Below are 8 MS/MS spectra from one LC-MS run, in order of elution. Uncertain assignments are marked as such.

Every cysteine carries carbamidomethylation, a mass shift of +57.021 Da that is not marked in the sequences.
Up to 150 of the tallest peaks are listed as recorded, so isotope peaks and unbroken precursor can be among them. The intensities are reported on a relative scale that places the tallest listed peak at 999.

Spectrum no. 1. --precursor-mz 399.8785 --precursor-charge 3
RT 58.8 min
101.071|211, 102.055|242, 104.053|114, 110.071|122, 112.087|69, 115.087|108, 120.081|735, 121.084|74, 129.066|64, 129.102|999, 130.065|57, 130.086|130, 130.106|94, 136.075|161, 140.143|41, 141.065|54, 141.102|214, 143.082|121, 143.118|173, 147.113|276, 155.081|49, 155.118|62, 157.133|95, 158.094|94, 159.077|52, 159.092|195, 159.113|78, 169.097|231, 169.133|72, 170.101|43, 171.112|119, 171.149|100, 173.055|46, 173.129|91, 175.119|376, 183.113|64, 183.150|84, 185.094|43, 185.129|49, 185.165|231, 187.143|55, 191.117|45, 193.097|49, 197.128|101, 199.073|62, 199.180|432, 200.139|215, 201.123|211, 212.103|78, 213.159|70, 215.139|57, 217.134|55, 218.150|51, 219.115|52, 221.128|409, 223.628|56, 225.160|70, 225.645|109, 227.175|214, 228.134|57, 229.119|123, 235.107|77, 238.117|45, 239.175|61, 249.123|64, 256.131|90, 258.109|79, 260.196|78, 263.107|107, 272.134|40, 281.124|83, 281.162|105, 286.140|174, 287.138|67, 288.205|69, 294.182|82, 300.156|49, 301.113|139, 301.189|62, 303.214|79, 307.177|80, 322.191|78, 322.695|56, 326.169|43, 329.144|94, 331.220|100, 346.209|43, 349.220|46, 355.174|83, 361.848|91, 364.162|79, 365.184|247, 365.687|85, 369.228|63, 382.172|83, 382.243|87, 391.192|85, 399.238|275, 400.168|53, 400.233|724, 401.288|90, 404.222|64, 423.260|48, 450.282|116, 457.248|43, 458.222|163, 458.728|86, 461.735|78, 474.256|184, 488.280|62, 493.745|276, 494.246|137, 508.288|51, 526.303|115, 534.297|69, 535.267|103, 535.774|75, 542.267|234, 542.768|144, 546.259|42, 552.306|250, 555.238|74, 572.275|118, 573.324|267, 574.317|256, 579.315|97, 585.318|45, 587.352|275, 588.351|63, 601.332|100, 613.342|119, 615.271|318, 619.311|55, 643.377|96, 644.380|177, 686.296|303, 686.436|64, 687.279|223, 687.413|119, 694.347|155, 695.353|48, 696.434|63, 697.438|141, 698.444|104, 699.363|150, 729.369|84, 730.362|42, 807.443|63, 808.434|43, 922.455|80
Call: LPAWPGEDRR picked at isotope +1
Confidence in the match: very likely, 90%
Modifications: none | Monoisotopic mass: 1195.6098 Da | Observed mass: 1196.614 Da (M+1 peak)
Identified fragments:
y1 175.12
y2 331.22
y3^2 223.63
y6 729.37
y6^2 365.18
y7^2 458.22
y8^2 493.75
y9^2 542.27
y9^3 361.85
y1-17 158.09
a2 183.15
Imm-E 102.06
Imm-R-17 112.09
Imm-W 159.09
y6^2 isotope 365.69
y8^2 isotope 494.25
y9^2 isotope 542.77

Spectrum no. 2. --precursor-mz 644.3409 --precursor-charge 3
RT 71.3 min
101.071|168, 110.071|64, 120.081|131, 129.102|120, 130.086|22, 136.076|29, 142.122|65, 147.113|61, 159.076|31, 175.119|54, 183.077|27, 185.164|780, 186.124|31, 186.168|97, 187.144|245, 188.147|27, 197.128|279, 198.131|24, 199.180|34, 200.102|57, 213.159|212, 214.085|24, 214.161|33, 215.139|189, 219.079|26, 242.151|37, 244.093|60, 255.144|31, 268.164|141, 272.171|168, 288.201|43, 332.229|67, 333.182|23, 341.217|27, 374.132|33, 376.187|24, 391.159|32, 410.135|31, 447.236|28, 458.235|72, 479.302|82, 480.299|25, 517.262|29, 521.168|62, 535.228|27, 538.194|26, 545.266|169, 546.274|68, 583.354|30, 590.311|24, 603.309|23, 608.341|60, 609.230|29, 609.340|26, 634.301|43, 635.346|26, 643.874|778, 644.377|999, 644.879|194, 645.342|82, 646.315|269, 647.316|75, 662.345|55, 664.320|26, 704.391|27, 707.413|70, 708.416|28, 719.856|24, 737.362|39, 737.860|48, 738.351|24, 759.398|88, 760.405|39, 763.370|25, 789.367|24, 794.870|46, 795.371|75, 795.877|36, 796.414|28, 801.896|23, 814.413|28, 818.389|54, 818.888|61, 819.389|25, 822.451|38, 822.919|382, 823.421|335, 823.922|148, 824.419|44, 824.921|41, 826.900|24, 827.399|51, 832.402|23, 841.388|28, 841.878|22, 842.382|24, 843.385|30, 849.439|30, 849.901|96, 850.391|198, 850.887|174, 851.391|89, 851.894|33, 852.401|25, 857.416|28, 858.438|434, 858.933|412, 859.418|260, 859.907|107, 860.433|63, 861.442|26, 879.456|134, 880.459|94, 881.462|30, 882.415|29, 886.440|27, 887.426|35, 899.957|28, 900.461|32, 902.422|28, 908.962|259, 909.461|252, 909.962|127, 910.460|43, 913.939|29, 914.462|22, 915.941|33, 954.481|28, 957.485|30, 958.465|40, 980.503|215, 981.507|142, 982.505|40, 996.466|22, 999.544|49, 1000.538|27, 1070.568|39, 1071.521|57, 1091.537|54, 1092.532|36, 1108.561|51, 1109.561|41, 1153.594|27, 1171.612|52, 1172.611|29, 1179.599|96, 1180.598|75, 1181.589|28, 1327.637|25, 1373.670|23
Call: ITAPARPESFTLTSGEPR picked at isotope +1
Confidence in the match: near certain, 99%
Modifications: none | Monoisotopic mass: 1928.9956 Da | Observed mass: 1930.001 Da (M+1 peak)
Identified fragments:
y1 175.12
y2 272.17
y4 458.24
y5 545.27
y6 646.32
y7 759.40
y15^2 822.92
y16^2 858.44
y17^2 908.96
b2 215.14
b7 707.41
b10 1070.57
b11 1171.61
y2-17 255.14
y15-17^2 814.41
y16-18^2 849.44
y17-18^2 899.96
b2-18 197.13
b3-18 268.16
b11-18 1153.59
a2 187.14
Imm-F 120.08
a2 isotope 188.15
b2-18 isotope 198.13
y5 isotope 546.27
y6 isotope 647.32
b7 isotope 708.42
y7 isotope 760.41
y15^2 isotope 823.42
y15^2 2nd isotope 823.92
y15^2 3rd isotope 824.42
y16^2 isotope 858.93
y17-18^2 isotope 900.46
y17^2 isotope 909.46
y17^2 2nd isotope 909.96
y17^2 3rd isotope 910.46
b11 isotope 1172.61

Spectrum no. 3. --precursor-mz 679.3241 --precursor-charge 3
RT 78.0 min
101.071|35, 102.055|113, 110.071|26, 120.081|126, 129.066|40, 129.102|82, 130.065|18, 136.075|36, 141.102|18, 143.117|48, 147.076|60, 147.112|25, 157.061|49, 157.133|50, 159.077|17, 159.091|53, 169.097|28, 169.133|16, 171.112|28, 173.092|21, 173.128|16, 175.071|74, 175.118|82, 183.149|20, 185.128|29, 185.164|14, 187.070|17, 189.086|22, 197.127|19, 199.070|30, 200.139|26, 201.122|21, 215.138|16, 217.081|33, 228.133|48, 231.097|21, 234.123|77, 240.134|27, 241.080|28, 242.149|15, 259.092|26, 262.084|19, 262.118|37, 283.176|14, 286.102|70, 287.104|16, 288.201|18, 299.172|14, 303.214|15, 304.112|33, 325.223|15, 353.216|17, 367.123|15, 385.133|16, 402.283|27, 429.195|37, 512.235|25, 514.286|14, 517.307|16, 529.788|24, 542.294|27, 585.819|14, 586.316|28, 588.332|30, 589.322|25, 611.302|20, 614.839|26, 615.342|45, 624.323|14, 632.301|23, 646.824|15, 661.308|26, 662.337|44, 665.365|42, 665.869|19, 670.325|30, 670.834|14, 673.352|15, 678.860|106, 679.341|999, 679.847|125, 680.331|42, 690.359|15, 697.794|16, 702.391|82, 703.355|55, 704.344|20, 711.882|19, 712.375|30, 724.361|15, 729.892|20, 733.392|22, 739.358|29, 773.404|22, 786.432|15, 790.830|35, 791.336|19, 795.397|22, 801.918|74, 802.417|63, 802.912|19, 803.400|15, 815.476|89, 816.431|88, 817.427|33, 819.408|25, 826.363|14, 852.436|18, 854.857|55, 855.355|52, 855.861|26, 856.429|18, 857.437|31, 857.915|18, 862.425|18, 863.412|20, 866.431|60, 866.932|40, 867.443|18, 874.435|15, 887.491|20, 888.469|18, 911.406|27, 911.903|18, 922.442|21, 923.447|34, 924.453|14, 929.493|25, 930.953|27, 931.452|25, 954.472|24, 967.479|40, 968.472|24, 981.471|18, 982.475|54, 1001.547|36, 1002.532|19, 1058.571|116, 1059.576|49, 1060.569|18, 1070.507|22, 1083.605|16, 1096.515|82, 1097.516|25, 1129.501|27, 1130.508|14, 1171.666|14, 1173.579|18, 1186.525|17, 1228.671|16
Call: SSEEGSETGLGWINADVKR picked at isotope +1
Confidence in the match: very likely, 90%
Modifications: none | Monoisotopic mass: 2033.9654 Da | Observed mass: 2034.950 Da (M+1 peak)
Identified fragments:
y1 175.12
y2 303.21
y3 402.28
y4 517.31
y6 702.39
y7 815.48
y8 1001.55
y9 1058.57
y9^2 529.79
y10 1171.67
y11 1228.67
y11^2 614.84
y12^2 665.37
y13^2 729.89
y14^2 773.40
y15^2 801.92
y16^2 866.43
y17^2 930.95
b2 175.07
b3 304.11
y16-18^2 857.44
y16-17^2 857.92
y17-17^2 922.44
b2-18 157.06
b3-18 286.10
a2 147.08
GLG internal 228.13
INA internal 299.17
Imm-E 102.06
Imm-W 159.09
b3-18 isotope 287.10
y11^2 isotope 615.34
y12^2 isotope 665.87
y15^2 isotope 802.42
y15^2 2nd isotope 802.91
y16^2 isotope 866.93
y17^2 isotope 931.45
y9 isotope 1059.58

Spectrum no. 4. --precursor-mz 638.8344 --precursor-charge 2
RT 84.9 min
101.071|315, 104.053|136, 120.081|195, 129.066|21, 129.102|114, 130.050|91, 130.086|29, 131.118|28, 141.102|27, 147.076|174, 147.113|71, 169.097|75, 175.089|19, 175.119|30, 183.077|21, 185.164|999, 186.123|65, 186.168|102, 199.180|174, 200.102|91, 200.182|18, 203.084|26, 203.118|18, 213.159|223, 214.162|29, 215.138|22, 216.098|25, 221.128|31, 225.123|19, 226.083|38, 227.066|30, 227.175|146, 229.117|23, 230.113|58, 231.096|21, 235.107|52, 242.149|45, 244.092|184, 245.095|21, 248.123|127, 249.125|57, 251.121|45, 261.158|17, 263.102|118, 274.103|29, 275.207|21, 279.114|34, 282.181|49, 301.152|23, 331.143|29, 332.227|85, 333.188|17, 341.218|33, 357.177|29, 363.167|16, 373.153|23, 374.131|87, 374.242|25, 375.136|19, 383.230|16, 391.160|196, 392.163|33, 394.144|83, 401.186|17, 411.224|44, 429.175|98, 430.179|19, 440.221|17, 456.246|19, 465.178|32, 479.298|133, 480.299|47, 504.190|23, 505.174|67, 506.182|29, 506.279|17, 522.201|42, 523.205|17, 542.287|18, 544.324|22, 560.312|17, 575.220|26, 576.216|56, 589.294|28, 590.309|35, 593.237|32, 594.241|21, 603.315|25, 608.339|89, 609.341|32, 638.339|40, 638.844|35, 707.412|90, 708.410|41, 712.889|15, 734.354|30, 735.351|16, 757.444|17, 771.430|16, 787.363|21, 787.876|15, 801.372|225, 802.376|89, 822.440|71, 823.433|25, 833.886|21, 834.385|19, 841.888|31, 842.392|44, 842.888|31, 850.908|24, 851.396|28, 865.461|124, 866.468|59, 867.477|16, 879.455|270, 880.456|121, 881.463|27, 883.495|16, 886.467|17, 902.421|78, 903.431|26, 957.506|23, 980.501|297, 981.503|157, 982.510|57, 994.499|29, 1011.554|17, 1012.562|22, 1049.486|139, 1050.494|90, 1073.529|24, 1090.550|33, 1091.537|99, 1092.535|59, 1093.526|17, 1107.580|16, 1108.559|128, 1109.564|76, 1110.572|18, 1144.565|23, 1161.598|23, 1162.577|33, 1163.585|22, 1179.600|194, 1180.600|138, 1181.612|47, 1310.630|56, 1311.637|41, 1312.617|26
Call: ILFTPDEEVGR picked at isotope +1
Confidence in the match: likely, 80%
Observed mass: 1275.654 Da (M+1 peak)
Identified fragments:
y1 175.12
y5 589.29
y7 801.37
y7^2 401.19
y8 902.42
y9 1049.49
y10 1162.58
b2 227.18
b3 374.24
y10-18 1144.57
a2 199.18
Imm-F 120.08
a2 isotope 200.18
y7 isotope 802.38
y8 isotope 903.43
y9 isotope 1050.49
y10 isotope 1163.59

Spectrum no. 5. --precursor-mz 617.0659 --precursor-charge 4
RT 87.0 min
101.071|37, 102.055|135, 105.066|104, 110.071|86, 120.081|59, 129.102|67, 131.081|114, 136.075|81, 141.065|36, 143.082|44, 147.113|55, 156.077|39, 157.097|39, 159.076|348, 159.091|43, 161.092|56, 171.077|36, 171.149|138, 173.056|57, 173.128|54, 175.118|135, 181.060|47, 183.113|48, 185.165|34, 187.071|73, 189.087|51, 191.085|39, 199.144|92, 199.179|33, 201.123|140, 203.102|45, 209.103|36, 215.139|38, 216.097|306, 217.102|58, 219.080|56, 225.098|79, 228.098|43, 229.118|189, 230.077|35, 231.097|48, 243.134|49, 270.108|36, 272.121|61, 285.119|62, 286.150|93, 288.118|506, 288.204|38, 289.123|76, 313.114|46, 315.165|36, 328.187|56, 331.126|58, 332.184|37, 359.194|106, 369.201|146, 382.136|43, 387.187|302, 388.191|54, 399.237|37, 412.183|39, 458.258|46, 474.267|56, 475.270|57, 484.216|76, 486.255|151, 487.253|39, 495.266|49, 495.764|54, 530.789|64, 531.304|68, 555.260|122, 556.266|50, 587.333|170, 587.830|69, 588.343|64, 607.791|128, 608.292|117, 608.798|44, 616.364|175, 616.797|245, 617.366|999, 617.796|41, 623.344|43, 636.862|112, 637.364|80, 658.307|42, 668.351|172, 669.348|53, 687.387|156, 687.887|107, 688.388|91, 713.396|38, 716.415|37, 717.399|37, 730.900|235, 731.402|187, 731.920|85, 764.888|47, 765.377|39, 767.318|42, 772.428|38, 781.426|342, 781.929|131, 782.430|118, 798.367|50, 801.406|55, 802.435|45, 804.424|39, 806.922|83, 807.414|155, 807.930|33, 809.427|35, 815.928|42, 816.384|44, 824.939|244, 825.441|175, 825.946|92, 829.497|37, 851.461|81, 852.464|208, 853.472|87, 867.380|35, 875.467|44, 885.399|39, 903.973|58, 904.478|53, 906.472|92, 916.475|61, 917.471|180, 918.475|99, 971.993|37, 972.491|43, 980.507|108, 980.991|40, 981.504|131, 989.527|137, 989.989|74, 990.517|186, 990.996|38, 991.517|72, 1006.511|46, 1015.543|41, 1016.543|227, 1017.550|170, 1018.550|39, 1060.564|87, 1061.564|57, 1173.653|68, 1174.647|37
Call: TGEVVGDGTSTSTVLAHAILADGHR picked at isotope +1
Confidence in the match: near certain, 99%
Modifications: none | Monoisotopic mass: 2463.2354 Da | Observed mass: 2464.234 Da (M+1 peak)
Identified fragments:
y1 175.12
y3 369.20
y5 555.26
y6 668.35
y7 781.43
y8 852.46
y9 989.53
y9^2 495.27
y10 1060.56
y10^2 530.79
y11 1173.65
y11^2 587.33
y12^2 636.86
y13^2 687.39
y14^2 730.90
y16^2 824.94
y17^2 875.47
y18^2 903.97
y20^2 989.99
b2 159.08
b3 288.12
b4 387.19
b5 486.26
b7 658.31
b9 816.38
y15-18^2 772.43
y16-18^2 815.93
y20-18^2 980.99
y20-17^2 981.50
b2-18 141.07
b3-18 270.11
b9-18 798.37
b10-18 885.40
a2 131.08
a4 359.19
a5 458.26
VG-28 internal 129.10
VG internal 157.10
TS-28 internal 161.09
TS-18 internal 171.08
VV-28 internal 171.15
GD internal 173.06
TV-28 internal 173.13
TV-18 internal 183.11
GE internal 187.07
TS internal 189.09
VV internal 199.14
TV internal 201.12
AH internal 209.10
EV internal 229.12
GDG internal 230.08
VGD internal 272.12
EVV internal 328.19
GDGT internal 331.13
Imm-E 102.06
Imm-H 110.07
b3 isotope 289.12
b4 isotope 388.19
y9^2 isotope 495.76
y5 isotope 556.27
y11^2 isotope 587.83
y12^2 isotope 637.36
y6 isotope 669.35
y13^2 isotope 687.89
y13^2 2nd isotope 688.39
y14^2 isotope 731.40
y7 isotope 782.43
y16^2 isotope 825.44
y16^2 2nd isotope 825.95
y8 isotope 853.47
y18^2 isotope 904.48
y10 isotope 1061.56
y11 isotope 1174.65

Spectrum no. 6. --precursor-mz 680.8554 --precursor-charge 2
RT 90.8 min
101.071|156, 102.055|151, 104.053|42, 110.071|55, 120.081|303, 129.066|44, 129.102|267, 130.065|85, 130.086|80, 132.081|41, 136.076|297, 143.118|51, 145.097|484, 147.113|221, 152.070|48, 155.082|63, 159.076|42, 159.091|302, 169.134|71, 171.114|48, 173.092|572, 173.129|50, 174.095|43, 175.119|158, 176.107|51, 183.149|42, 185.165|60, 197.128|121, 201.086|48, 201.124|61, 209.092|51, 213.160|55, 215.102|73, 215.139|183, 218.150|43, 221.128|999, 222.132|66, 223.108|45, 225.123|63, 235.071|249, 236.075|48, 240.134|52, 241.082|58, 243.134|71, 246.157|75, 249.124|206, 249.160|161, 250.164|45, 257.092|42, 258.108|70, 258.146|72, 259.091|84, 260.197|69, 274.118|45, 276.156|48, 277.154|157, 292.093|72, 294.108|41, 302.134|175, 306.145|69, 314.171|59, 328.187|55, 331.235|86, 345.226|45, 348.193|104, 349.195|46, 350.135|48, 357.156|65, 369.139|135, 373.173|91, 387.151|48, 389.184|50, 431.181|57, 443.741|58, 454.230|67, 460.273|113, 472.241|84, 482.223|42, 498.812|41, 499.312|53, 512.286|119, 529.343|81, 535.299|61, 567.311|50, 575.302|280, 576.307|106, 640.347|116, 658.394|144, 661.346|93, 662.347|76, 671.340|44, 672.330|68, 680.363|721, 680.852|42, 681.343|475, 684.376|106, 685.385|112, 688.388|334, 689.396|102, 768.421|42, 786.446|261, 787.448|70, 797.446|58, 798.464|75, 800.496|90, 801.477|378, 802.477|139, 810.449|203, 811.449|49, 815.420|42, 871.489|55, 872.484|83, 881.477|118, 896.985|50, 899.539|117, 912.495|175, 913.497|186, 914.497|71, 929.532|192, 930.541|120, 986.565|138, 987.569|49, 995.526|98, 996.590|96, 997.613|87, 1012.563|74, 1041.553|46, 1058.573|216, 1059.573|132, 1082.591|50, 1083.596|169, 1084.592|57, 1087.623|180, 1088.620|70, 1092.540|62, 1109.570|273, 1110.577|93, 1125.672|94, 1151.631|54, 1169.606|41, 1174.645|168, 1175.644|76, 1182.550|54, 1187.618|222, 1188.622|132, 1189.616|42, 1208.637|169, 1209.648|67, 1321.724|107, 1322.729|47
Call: TAEEQLIDEALK picked at isotope +1
Confidence in the match: near certain, 99%
Modifications: none | Monoisotopic mass: 1358.6929 Da | Observed mass: 1359.696 Da (M+1 peak)
Identified fragments:
y1 147.11
y2 260.20
y3 331.24
y4 460.27
y5 575.30
y6 688.39
y7 801.48
y8 929.53
y9 1058.57
y10 1187.62
b2 173.09
b3 302.13
b4 431.18
y1-18 129.10
y1-17 130.09
y8-17 912.50
y9-17 1041.55
y10-18 1169.61
b2-18 155.08
a2 145.10
prec-18^2 671.34
EAL internal 314.17
EEQ-18 internal 369.14
EEQ internal 387.15
Imm-Q 101.07
Imm-E 102.06
b2 isotope 174.10
y5 isotope 576.31
y6 isotope 689.40
y7 isotope 802.48
y8-17 isotope 913.50
y8-17 2nd isotope 914.50
y8 isotope 930.54
y9 isotope 1059.57
y10 isotope 1188.62
y10 2nd isotope 1189.62

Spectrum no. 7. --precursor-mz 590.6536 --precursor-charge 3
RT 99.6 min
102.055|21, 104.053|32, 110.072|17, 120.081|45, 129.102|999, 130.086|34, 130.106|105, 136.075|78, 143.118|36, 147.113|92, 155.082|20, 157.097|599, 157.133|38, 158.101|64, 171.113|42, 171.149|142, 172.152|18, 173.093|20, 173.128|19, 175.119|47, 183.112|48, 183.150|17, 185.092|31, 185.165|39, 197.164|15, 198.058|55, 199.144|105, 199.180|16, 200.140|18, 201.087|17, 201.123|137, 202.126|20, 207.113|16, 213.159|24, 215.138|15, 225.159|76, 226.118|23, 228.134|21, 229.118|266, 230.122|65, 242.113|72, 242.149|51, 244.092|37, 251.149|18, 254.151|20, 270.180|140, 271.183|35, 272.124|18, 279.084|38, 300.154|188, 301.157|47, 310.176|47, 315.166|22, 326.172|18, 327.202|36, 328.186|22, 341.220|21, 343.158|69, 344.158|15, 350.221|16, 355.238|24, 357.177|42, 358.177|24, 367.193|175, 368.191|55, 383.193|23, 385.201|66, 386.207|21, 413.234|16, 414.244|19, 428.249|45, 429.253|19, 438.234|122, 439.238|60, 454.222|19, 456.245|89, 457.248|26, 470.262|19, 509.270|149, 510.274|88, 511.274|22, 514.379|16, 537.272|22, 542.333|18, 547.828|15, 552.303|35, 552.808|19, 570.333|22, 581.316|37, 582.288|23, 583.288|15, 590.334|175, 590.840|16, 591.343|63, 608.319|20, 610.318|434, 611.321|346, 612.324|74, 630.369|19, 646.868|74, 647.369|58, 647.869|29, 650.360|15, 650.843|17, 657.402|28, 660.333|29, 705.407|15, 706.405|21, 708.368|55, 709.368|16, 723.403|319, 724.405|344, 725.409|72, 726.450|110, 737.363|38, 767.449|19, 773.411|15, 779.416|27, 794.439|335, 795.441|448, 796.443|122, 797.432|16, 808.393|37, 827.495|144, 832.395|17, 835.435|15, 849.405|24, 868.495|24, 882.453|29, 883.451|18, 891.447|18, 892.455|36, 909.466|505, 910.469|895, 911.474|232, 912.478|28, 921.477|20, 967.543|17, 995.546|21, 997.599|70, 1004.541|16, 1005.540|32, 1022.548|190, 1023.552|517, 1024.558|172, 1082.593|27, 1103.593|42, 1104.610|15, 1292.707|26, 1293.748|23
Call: VVMM(+15.99)PLDVTHQLLTR picked at isotope +1
Confidence in the match: long shot, 20%
Alternative assignments: VVM(+15.99)MPLDVTHQLLTR picked at isotope +1 (long shot, 10%)
The site of the modification is ambiguous.
Observed mass: 1768.939 Da (M+1 peak)
Identified fragments for the first candidate:
y1 175.12
y6 767.45
y7 868.50
y9 1082.59
y11^2 646.87
y14^2 835.44
b2 199.14
b5-64 510.27
a2 171.15
Imm-M 104.05
Imm-H 110.07
a2 isotope 172.15
b5-64 isotope 511.27
y11^2 isotope 647.37
y11^2 2nd isotope 647.87

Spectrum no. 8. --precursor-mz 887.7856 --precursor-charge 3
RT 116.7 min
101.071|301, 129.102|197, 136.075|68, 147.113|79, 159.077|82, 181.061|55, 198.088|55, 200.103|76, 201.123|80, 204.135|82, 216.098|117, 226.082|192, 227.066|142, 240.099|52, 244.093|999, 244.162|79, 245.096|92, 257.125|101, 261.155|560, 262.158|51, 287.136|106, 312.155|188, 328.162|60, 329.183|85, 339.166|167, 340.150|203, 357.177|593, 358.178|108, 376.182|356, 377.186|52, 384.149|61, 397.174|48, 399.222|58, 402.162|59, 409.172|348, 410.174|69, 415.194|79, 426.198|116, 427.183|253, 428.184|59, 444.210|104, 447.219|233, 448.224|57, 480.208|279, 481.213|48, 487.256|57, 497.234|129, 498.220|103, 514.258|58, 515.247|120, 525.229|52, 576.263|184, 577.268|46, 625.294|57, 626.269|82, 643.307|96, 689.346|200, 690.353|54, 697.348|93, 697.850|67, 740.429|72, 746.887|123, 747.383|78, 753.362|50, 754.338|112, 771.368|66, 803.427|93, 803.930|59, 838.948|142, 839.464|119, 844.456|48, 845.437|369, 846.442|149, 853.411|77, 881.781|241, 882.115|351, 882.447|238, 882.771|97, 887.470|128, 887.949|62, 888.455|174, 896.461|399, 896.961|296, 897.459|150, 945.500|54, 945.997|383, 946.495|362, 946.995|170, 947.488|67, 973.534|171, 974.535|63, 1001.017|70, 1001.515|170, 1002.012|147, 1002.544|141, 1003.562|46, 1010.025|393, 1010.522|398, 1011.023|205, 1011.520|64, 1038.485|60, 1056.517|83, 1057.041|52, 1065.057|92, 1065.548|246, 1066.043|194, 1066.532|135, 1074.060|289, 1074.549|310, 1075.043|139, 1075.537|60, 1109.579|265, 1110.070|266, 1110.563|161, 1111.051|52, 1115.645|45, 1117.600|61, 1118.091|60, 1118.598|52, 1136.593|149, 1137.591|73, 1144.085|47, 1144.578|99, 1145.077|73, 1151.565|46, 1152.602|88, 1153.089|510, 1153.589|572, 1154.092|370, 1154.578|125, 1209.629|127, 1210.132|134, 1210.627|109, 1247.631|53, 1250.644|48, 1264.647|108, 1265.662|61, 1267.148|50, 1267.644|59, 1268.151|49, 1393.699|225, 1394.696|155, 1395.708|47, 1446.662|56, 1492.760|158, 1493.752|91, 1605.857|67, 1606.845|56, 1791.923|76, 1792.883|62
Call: QDISAQQVDALVEQYKGVIEAN(+0.98)GGK
Confidence in the match: near certain, 99%
Modifications: deamidation on N22 | Monoisotopic mass: 2660.3293 Da | Observed mass: 2660.335 Da
Identified fragments:
y1 147.11
y2 204.14
y3 261.16
y4 376.18
y5 447.22
y6 576.26
y7 689.35
y9 845.44
y10 973.53
y11 1136.59
y12 1264.65
y13 1393.70
y13^2 697.35
y14 1492.76
y14^2 746.89
y15 1605.86
y15^2 803.43
y16^2 838.95
y17 1791.92
y17^2 896.46
y18^2 946.00
y19^2 1010.03
y20^2 1074.06
y21^2 1109.58
y22^2 1153.09
y23^2 1209.63
y24^2 1267.15
b2 244.09
b3 357.18
b4 444.21
b5 515.25
b6 643.31
b7 771.37
y1-18 129.10
y12-17 1247.63
y19-18^2 1001.02
y19-17^2 1001.52
y20-18^2 1065.06
y20-17^2 1065.55
y22-18^2 1144.09
y22-17^2 1144.58
b2-18 226.08
b2-17 227.07
b3-18 339.17
b3-17 340.15
b4-18 426.20
b4-17 427.18
b5-18 497.23
b5-17 498.22
b6-18 625.29
b7-18 753.36
b7-17 754.34
b8-17 853.41
b10-18 1038.49
b11-18 1151.57
b12-18 1250.64
a1 101.07
a2 216.10
a3 329.18
a5 487.26
prec-18^3 881.78
SA internal 159.08
AQ internal 200.10
IS internal 201.12
QQ internal 257.13
SAQ internal 287.14
AQQ internal 328.16
VDAL internal 399.22
SAQQ internal 415.19
Imm-Y 136.08
b2 isotope 245.10
y3 isotope 262.16
b3 isotope 358.18
y4 isotope 377.19
b4-17 isotope 428.18
y5 isotope 448.22
y6 isotope 577.27
y7 isotope 690.35
y13^2 isotope 697.85
y14^2 isotope 747.38
y15^2 isotope 803.93
y9 isotope 846.44
prec-18^3 isotope 882.12
prec-18^3 2nd isotope 882.45
y17^2 isotope 896.96
y17^2 2nd isotope 897.46
y18^2 isotope 946.50
y18^2 2nd isotope 947.00
y10 isotope 974.54
y19-17^2 isotope 1002.01
y19^2 isotope 1010.52
y19^2 2nd isotope 1011.02
y19^2 3rd isotope 1011.52
y20-17^2 isotope 1066.04
y11 isotope 1137.59
y22-17^2 isotope 1145.08
y22^2 isotope 1153.59
y22^2 2nd isotope 1154.09
y23^2 isotope 1210.13
y23^2 2nd isotope 1210.63
y24^2 isotope 1267.64
y24^2 2nd isotope 1268.15
y13 isotope 1394.70
y13 2nd isotope 1395.71
y14 isotope 1493.75

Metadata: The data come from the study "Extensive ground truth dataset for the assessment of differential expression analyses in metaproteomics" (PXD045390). Protein digestion was performed with trypsin. MS2 spectra: HCD, acquired on Orbitrap Exploris 480.